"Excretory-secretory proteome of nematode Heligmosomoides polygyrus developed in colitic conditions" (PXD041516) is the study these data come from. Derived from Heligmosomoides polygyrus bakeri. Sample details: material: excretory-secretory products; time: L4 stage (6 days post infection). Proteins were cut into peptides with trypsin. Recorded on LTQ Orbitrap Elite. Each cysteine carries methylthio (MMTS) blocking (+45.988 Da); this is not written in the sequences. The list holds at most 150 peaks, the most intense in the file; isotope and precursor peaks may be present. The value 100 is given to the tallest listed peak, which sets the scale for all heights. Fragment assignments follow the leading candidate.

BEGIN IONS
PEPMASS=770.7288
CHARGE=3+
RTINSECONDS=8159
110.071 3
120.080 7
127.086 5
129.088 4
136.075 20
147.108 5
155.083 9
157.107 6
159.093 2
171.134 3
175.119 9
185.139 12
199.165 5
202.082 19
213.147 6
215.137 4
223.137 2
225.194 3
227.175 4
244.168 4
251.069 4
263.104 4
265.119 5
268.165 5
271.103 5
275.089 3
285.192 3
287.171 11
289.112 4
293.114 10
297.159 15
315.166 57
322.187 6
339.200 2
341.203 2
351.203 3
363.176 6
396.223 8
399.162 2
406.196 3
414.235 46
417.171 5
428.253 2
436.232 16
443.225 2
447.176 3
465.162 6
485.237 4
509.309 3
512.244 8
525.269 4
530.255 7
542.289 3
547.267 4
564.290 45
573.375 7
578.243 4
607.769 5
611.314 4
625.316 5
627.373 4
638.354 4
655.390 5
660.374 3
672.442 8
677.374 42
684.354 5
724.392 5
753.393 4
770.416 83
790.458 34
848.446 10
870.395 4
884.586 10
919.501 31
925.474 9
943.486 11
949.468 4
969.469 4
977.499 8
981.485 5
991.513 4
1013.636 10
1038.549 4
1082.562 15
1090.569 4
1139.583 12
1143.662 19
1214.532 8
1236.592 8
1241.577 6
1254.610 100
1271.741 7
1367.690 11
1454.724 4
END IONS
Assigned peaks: y1 +R (175.12), y2 +F (322.19), y3 +N (436.23), y4 +Q (564.29), y5 +I (677.37), y6 +L (790.46), y7 +E (919.50), y8 +Y (1082.56), y9 +G (1139.58), y10 +N(+0.98) (1254.61), y11 +I (1367.69), y11++ (684.35), y12 +S (1454.72), b2 +NS (202.08), b3 +L (315.17), b4 +V (414.24), b10 (943.49), y1-H2O (157.11), y4-NH3 (547.27), y10-H2O (1236.59), b3-H2O (297.16), b4-H2O (396.22), b5-H2O (509.31), b7-NH3 (638.35), b8-H2O (724.39), b10-H2O (925.47), b11-H2O (1038.55), a3 (287.17), internal-LI (227.18), internal-YE-CO (265.12), internal-SNS-H2O (271.10), internal-SNS (289.11), internal-YE (293.11), internal-YEL (406.20), internal-N(+0.98)GYE (465.16), immonium F (120.08), immonium Y (136.08)
Suggested sequence: NSLVIGASNSIN(+0.98)GYELIQNFR
Match confidence: 99%
Modified residues: deamidation on N12; Calculated monoisotopic mass: 2309.1652 Da; Bond coverage: 15 of 20; Taxon: Heligmosomoides polygyrus; Observed mass: 2309.165 Da